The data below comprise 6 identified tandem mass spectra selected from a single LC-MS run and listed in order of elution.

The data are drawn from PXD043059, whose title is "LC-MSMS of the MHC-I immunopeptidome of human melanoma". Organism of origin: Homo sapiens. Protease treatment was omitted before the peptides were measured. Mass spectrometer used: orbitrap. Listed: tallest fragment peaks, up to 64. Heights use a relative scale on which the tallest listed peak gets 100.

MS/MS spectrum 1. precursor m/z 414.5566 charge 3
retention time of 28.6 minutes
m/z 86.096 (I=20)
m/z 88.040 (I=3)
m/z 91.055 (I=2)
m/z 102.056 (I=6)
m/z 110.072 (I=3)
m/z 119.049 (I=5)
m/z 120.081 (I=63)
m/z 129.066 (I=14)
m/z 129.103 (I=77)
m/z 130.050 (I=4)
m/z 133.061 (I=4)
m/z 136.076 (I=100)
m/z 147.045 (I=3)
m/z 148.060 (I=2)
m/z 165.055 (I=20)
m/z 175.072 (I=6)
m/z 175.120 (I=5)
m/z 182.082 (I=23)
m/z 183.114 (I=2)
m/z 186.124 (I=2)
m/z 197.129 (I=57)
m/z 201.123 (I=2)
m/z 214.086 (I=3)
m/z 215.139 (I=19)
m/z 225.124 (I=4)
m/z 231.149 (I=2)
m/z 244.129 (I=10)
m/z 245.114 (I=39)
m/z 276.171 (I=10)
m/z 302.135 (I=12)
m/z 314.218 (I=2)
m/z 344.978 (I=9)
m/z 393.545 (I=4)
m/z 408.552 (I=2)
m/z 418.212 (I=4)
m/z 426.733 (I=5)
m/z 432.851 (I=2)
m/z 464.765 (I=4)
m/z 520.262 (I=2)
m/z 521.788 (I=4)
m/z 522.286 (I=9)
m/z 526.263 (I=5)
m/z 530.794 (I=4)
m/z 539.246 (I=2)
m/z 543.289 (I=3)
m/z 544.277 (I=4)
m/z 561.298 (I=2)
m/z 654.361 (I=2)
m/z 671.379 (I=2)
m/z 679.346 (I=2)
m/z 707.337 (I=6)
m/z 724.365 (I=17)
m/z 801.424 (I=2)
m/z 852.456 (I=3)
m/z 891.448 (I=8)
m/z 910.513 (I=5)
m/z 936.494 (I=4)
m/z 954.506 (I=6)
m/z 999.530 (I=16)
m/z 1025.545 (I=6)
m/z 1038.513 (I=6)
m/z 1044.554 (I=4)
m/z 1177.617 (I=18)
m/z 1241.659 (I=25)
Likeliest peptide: EIFKGKKDNY [0.99]
Peak labels:
m/z 86.096 (I=20) imm(L/I)
m/z 88.040 (I=3) imm(D)
m/z 91.055 (I=2) ?
m/z 102.056 (I=6) a1
m/z 110.072 (I=3) ?
m/z 119.049 (I=5) ?
m/z 120.081 (I=63) imm(F)
m/z 129.066 (I=14) ?
m/z 129.103 (I=77) ?
m/z 130.050 (I=4) ?
m/z 133.061 (I=4) ?
m/z 136.076 (I=100) imm(Y)
m/z 147.045 (I=3) ?
m/z 148.060 (I=2) ?
m/z 165.055 (I=20) ?
m/z 175.072 (I=6) ?
m/z 175.120 (I=5) ?
m/z 182.082 (I=23) y1
m/z 183.114 (I=2) ?
m/z 186.124 (I=2) KG internal
m/z 197.129 (I=57) ?
m/z 201.123 (I=2) ?
m/z 214.086 (I=3) ?
m/z 215.139 (I=19) a2
m/z 225.124 (I=4) b2-H2O
m/z 231.149 (I=2) ?
m/z 244.129 (I=10) KD internal
m/z 245.114 (I=39) ?
m/z 276.171 (I=10) FK internal
m/z 302.135 (I=12) ?
m/z 314.218 (I=2) KGK internal
m/z 344.978 (I=9) ?
m/z 393.545 (I=4) ?
m/z 408.552 (I=2) prec-H2O^3
m/z 418.212 (I=4) ?
m/z 426.733 (I=5) y7^2
m/z 432.851 (I=2) ?
m/z 464.765 (I=4) b8-H2O^2
m/z 520.262 (I=2) ?
m/z 521.788 (I=4) b9-H2O^2
m/z 522.286 (I=9) b9-NH3^2
m/z 526.263 (I=5) ?
m/z 530.794 (I=4) b9^2
m/z 539.246 (I=2) y4
m/z 543.289 (I=3) ?
m/z 544.277 (I=4) ?
m/z 561.298 (I=2) ?
m/z 654.361 (I=2) ?
m/z 671.379 (I=2) ?
m/z 679.346 (I=2) ?
m/z 707.337 (I=6) y6-NH3
m/z 724.365 (I=17) y6
m/z 801.424 (I=2) ?
m/z 852.456 (I=3) y7
m/z 891.448 (I=8) ?
m/z 910.513 (I=5) ?
m/z 936.494 (I=4) ?
m/z 954.506 (I=6) ?
m/z 999.530 (I=16) y8
m/z 1025.545 (I=6) ?
m/z 1038.513 (I=6) ?
m/z 1044.554 (I=4) ?
m/z 1177.617 (I=18) ?
m/z 1241.659 (I=25) prec

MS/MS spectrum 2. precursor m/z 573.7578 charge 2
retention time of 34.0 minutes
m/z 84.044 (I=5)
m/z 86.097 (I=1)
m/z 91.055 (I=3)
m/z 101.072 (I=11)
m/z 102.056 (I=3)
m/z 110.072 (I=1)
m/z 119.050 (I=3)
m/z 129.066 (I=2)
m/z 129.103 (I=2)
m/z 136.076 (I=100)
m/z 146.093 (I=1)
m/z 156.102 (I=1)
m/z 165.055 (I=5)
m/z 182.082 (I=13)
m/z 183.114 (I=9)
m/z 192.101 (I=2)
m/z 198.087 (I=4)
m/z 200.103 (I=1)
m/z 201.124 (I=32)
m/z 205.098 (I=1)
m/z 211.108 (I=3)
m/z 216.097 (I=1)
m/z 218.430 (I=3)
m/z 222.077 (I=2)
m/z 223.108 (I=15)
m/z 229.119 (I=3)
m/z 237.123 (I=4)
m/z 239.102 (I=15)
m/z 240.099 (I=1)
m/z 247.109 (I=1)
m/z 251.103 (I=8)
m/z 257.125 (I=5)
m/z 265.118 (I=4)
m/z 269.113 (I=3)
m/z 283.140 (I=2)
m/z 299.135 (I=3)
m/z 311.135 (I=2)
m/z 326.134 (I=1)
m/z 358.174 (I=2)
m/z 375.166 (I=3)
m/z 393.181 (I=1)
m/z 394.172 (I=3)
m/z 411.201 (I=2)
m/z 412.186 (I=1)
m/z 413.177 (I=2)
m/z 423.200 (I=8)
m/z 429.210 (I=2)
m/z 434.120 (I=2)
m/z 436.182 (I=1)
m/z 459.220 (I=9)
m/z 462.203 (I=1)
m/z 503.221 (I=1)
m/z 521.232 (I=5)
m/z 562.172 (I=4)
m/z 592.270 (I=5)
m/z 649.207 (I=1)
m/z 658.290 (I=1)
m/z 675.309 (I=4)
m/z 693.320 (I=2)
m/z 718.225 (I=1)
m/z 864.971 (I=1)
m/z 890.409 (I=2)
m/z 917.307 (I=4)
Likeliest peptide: YTQQATQSYG [0.99]
Peak labels:
m/z 84.044 (I=5) imm(Q-NH3)
m/z 86.097 (I=1) ?
m/z 91.055 (I=3) ?
m/z 101.072 (I=11) imm(Q)
m/z 102.056 (I=3) ?
m/z 110.072 (I=1) ?
m/z 119.050 (I=3) ?
m/z 129.066 (I=2) ?
m/z 129.103 (I=2) ?
m/z 136.076 (I=100) imm(Y)
m/z 146.093 (I=1) ?
m/z 156.102 (I=1) ?
m/z 165.055 (I=5) ?
m/z 182.082 (I=13) ?
m/z 183.114 (I=9) ?
m/z 192.101 (I=2) ?
m/z 198.087 (I=4) QS-H2O internal
m/z 200.103 (I=1) QA internal
m/z 201.124 (I=32) ?
m/z 205.098 (I=1) ?
m/z 211.108 (I=3) ?
m/z 216.097 (I=1) QS internal
m/z 218.430 (I=3) ?
m/z 222.077 (I=2) ?
m/z 223.108 (I=15) SY-CO internal
m/z 229.119 (I=3) ?
m/z 237.123 (I=4) a2
m/z 239.102 (I=15) y2
m/z 240.099 (I=1) ?
m/z 247.109 (I=1) b2-H2O
m/z 251.103 (I=8) SY internal
m/z 257.125 (I=5) QQ internal
m/z 265.118 (I=4) b2
m/z 269.113 (I=3) ?
m/z 283.140 (I=2) ?
m/z 299.135 (I=3) ?
m/z 311.135 (I=2) ?
m/z 326.134 (I=1) y3
m/z 358.174 (I=2) TQQ internal
m/z 375.166 (I=3) b3-H2O
m/z 393.181 (I=1) b3
m/z 394.172 (I=3) ?
m/z 411.201 (I=2) ?
m/z 412.186 (I=1) ?
m/z 413.177 (I=2) ?
m/z 423.200 (I=8) ?
m/z 429.210 (I=2) TQQA internal
m/z 434.120 (I=2) ?
m/z 436.182 (I=1) y4-H2O
m/z 459.220 (I=9) ?
m/z 462.203 (I=1) ?
m/z 503.221 (I=1) b4-H2O
m/z 521.232 (I=5) b4
m/z 562.172 (I=4) ?
m/z 592.270 (I=5) b5
m/z 649.207 (I=1) ?
m/z 658.290 (I=1) ?
m/z 675.309 (I=4) b6-H2O
m/z 693.320 (I=2) b6
m/z 718.225 (I=1) ?
m/z 864.971 (I=1) ?
m/z 890.409 (I=2) b8-H2O
m/z 917.307 (I=4) ?

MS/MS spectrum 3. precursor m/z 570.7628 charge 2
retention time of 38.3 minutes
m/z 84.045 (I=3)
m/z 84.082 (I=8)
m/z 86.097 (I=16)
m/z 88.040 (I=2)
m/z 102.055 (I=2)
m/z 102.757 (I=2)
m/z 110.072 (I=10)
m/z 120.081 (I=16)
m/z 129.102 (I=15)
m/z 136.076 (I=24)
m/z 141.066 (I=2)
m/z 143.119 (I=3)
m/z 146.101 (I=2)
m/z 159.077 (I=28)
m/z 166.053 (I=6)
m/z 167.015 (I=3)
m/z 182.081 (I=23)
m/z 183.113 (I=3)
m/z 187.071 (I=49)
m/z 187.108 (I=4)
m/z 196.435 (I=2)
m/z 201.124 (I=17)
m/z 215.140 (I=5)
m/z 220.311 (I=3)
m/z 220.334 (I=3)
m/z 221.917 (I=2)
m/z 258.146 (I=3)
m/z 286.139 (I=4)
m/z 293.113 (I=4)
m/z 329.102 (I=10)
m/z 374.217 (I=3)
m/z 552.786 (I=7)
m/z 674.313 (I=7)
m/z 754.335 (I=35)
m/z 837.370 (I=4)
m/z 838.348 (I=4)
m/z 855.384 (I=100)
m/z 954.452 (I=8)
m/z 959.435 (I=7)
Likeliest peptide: DAVTGRTEEY [0.90]
Peak labels:
m/z 84.045 (I=3) imm(E-H2O)
m/z 84.082 (I=8) ?
m/z 86.097 (I=16) ?
m/z 88.040 (I=2) a1
m/z 102.055 (I=2) imm(E)
m/z 102.757 (I=2) ?
m/z 110.072 (I=10) ?
m/z 120.081 (I=16) ?
m/z 129.102 (I=15) ?
m/z 136.076 (I=24) imm(Y)
m/z 141.066 (I=2) ?
m/z 143.119 (I=3) ?
m/z 146.101 (I=2) ?
m/z 159.077 (I=28) a2
m/z 166.053 (I=6) ?
m/z 167.015 (I=3) ?
m/z 182.081 (I=23) y1
m/z 183.113 (I=3) VT-H2O internal
m/z 187.071 (I=49) b2
m/z 187.108 (I=4) ?
m/z 196.435 (I=2) ?
m/z 201.124 (I=17) VT internal
m/z 215.140 (I=5) ?
m/z 220.311 (I=3) ?
m/z 220.334 (I=3) ?
m/z 221.917 (I=2) ?
m/z 258.146 (I=3) a3
m/z 286.139 (I=4) b3
m/z 293.113 (I=4) y2-H2O
m/z 329.102 (I=10) ?
m/z 374.217 (I=3) ?
m/z 552.786 (I=7) ?
m/z 674.313 (I=7) ?
m/z 754.335 (I=35) y6
m/z 837.370 (I=4) y7-H2O
m/z 838.348 (I=4) ?
m/z 855.384 (I=100) y7
m/z 954.452 (I=8) y8
m/z 959.435 (I=7) b9

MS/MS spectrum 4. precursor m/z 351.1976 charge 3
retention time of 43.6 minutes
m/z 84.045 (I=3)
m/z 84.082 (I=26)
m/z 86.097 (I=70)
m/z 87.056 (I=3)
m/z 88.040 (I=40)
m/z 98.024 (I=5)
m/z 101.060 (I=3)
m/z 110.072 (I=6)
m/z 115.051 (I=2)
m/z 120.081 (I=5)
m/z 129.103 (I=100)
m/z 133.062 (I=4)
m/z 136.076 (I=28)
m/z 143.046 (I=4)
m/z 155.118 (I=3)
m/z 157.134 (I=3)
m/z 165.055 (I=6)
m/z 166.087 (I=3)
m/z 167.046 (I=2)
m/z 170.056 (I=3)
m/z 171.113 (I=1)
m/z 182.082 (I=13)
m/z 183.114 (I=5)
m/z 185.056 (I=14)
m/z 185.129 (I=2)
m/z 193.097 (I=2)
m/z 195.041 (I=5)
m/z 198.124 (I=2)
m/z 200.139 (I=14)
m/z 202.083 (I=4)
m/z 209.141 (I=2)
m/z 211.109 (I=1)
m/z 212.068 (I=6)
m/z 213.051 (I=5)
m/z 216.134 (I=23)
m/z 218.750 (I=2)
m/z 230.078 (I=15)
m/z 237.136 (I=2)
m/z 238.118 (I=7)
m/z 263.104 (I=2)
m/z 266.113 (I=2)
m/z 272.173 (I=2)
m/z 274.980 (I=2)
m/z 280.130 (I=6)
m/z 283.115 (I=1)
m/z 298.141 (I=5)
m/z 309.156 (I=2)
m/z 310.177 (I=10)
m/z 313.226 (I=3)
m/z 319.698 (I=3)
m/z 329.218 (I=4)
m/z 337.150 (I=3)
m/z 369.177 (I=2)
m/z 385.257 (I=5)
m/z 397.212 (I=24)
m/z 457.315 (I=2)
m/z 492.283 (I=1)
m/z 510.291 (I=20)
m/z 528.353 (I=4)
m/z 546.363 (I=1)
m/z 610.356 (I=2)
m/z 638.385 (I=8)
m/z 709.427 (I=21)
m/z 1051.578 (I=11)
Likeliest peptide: DNIAKISKY [0.99]
Peak labels:
m/z 84.045 (I=3) ?
m/z 84.082 (I=26) imm(K-NH3)
m/z 86.097 (I=70) imm(L/I)
m/z 87.056 (I=3) imm(N)
m/z 88.040 (I=40) a1
m/z 98.024 (I=5) ?
m/z 101.060 (I=3) ?
m/z 110.072 (I=6) ?
m/z 115.051 (I=2) ?
m/z 120.081 (I=5) ?
m/z 129.103 (I=100) ?
m/z 133.062 (I=4) ?
m/z 136.076 (I=28) imm(Y)
m/z 143.046 (I=4) ?
m/z 155.118 (I=3) ?
m/z 157.134 (I=3) IA-CO internal
m/z 165.055 (I=6) ?
m/z 166.087 (I=3) ?
m/z 167.046 (I=2) ?
m/z 170.056 (I=3) ?
m/z 171.113 (I=1) ?
m/z 182.082 (I=13) y1
m/z 183.114 (I=5) ?
m/z 185.056 (I=14) ?
m/z 185.129 (I=2) IA internal
m/z 193.097 (I=2) ?
m/z 195.041 (I=5) ?
m/z 198.124 (I=2) SK-H2O internal
m/z 200.139 (I=14) AK internal
m/z 202.083 (I=4) a2
m/z 209.141 (I=2) ?
m/z 211.109 (I=1) ?
m/z 212.068 (I=6) b2-H2O
m/z 213.051 (I=5) b2-NH3
m/z 216.134 (I=23) SK internal
m/z 218.750 (I=2) ?
m/z 230.078 (I=15) b2
m/z 237.136 (I=2) ?
m/z 238.118 (I=7) ?
m/z 263.104 (I=2) ?
m/z 266.113 (I=2) ?
m/z 272.173 (I=2) ?
m/z 274.980 (I=2) ?
m/z 280.130 (I=6) ?
m/z 283.115 (I=1) ?
m/z 298.141 (I=5) ?
m/z 309.156 (I=2) ?
m/z 310.177 (I=10) y2
m/z 313.226 (I=3) IAK internal
m/z 319.698 (I=3) y5^2
m/z 329.218 (I=4) KIS internal
m/z 337.150 (I=3) ?
m/z 369.177 (I=2) ?
m/z 385.257 (I=5) ?
m/z 397.212 (I=24) y3
m/z 457.315 (I=2) KISK internal
m/z 492.283 (I=1) y4-H2O
m/z 510.291 (I=20) y4
m/z 528.353 (I=4) ?
m/z 546.363 (I=1) ?
m/z 610.356 (I=2) ?
m/z 638.385 (I=8) y5
m/z 709.427 (I=21) y6
m/z 1051.578 (I=11) prec

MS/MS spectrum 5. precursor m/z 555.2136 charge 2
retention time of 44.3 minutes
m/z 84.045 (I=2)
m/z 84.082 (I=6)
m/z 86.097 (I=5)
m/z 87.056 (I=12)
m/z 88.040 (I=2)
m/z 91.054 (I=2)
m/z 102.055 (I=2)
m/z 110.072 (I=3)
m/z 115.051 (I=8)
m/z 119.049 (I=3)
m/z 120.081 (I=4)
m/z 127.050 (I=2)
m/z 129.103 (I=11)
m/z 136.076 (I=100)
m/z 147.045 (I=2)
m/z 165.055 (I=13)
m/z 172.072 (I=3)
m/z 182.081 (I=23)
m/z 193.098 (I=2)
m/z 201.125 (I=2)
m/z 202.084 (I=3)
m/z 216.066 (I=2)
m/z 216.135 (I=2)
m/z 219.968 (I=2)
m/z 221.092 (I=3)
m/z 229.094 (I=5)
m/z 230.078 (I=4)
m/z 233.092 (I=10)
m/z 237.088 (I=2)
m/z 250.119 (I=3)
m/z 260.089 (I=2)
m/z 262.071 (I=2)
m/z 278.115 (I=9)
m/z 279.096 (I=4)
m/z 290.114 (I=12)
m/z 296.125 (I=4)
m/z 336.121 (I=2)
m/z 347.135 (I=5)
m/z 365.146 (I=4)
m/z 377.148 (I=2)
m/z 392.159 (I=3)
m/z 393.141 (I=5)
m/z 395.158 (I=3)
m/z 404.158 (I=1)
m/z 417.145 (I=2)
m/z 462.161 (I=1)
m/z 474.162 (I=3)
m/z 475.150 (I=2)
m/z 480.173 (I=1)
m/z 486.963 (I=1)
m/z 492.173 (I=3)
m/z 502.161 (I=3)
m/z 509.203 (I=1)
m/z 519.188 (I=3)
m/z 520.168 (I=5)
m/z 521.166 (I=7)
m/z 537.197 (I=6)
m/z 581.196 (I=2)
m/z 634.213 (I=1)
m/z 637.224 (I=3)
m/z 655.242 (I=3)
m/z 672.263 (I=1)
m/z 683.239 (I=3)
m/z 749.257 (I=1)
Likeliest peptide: YNSDGYGGNY [0.99]
Peak labels:
m/z 84.045 (I=2) ?
m/z 84.082 (I=6) ?
m/z 86.097 (I=5) ?
m/z 87.056 (I=12) imm(N)
m/z 88.040 (I=2) imm(D)
m/z 91.054 (I=2) ?
m/z 102.055 (I=2) ?
m/z 110.072 (I=3) ?
m/z 115.051 (I=8) GG internal
m/z 119.049 (I=3) ?
m/z 120.081 (I=4) ?
m/z 127.050 (I=2) ?
m/z 129.103 (I=11) ?
m/z 136.076 (I=100) imm(Y)
m/z 147.045 (I=2) ?
m/z 165.055 (I=13) ?
m/z 172.072 (I=3) GN internal
m/z 182.081 (I=23) y1
m/z 193.098 (I=2) GY-CO internal
m/z 201.125 (I=2) ?
m/z 202.084 (I=3) NS internal
m/z 216.066 (I=2) ?
m/z 216.135 (I=2) ?
m/z 219.968 (I=2) ?
m/z 221.092 (I=3) GY internal
m/z 229.094 (I=5) GGN internal
m/z 230.078 (I=4) ?
m/z 233.092 (I=10) ?
m/z 237.088 (I=2) ?
m/z 250.119 (I=3) a2
m/z 260.089 (I=2) SDG internal
m/z 262.071 (I=2) ?
m/z 278.115 (I=9) b2
m/z 279.096 (I=4) y2-NH3
m/z 290.114 (I=12) ?
m/z 296.125 (I=4) y2
m/z 336.121 (I=2) y3-NH3
m/z 347.135 (I=5) b3-H2O
m/z 365.146 (I=4) b3
m/z 377.148 (I=2) ?
m/z 392.159 (I=3) y4-H2O
m/z 393.141 (I=5) y4-NH3
m/z 395.158 (I=3) ?
m/z 404.158 (I=1) ?
m/z 417.145 (I=2) ?
m/z 462.161 (I=1) b4-H2O
m/z 474.162 (I=3) ?
m/z 475.150 (I=2) ?
m/z 480.173 (I=1) b4
m/z 486.963 (I=1) ?
m/z 492.173 (I=3) ?
m/z 502.161 (I=3) ?
m/z 509.203 (I=1) a5
m/z 519.188 (I=3) b5-H2O
m/z 520.168 (I=5) b5-NH3
m/z 521.166 (I=7) ?
m/z 537.197 (I=6) b5
m/z 581.196 (I=2) ?
m/z 634.213 (I=1) ?
m/z 637.224 (I=3) ?
m/z 655.242 (I=3) ?
m/z 672.263 (I=1) ?
m/z 683.239 (I=3) b6-NH3
m/z 749.257 (I=1) ?

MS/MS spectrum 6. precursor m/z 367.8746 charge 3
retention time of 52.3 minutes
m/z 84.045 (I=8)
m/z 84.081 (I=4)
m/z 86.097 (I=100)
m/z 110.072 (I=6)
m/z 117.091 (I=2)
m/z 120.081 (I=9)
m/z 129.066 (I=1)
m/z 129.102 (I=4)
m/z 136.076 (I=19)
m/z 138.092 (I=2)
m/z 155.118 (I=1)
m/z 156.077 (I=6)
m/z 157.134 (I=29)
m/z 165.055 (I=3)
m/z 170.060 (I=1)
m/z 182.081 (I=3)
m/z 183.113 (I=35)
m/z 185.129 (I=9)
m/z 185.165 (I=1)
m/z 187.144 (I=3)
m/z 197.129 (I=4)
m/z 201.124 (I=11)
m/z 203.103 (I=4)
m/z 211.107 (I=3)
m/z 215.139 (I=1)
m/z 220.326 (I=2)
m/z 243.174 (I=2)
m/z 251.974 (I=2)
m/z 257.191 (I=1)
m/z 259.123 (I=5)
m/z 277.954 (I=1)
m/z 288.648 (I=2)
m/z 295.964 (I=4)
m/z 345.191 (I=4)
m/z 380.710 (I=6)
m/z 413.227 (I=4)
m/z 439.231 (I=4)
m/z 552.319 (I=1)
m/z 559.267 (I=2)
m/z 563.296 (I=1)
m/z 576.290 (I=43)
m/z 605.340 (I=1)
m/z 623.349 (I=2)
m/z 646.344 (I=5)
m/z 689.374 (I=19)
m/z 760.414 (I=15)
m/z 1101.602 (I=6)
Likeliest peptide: EVIAIYRTH [0.99]
Peak labels:
m/z 84.045 (I=8) imm(E-H2O)
m/z 84.081 (I=4) ?
m/z 86.097 (I=100) imm(L/I)
m/z 110.072 (I=6) imm(H)
m/z 117.091 (I=2) ?
m/z 120.081 (I=9) ?
m/z 129.066 (I=1) y2^2
m/z 129.102 (I=4) ?
m/z 136.076 (I=19) imm(Y)
m/z 138.092 (I=2) ?
m/z 155.118 (I=1) ?
m/z 156.077 (I=6) y1
m/z 157.134 (I=29) IA-CO internal
m/z 165.055 (I=3) ?
m/z 170.060 (I=1) ?
m/z 182.081 (I=3) ?
m/z 183.113 (I=35) ?
m/z 185.129 (I=9) IA internal
m/z 185.165 (I=1) ?
m/z 187.144 (I=3) ?
m/z 197.129 (I=4) ?
m/z 201.124 (I=11) a2
m/z 203.103 (I=4) ?
m/z 211.107 (I=3) b2-H2O
m/z 215.139 (I=1) ?
m/z 220.326 (I=2) ?
m/z 243.174 (I=2) ?
m/z 251.974 (I=2) ?
m/z 257.191 (I=1) ?
m/z 259.123 (I=5) ?
m/z 277.954 (I=1) ?
m/z 288.648 (I=2) y4^2
m/z 295.964 (I=4) ?
m/z 345.191 (I=4) y5^2
m/z 380.710 (I=6) y6^2
m/z 413.227 (I=4) y3
m/z 439.231 (I=4) ?
m/z 552.319 (I=1) ?
m/z 559.267 (I=2) y4-NH3
m/z 563.296 (I=1) ?
m/z 576.290 (I=43) y4
m/z 605.340 (I=1) ?
m/z 623.349 (I=2) ?
m/z 646.344 (I=5) ?
m/z 689.374 (I=19) ?
m/z 760.414 (I=15) y6
m/z 1101.602 (I=6) prec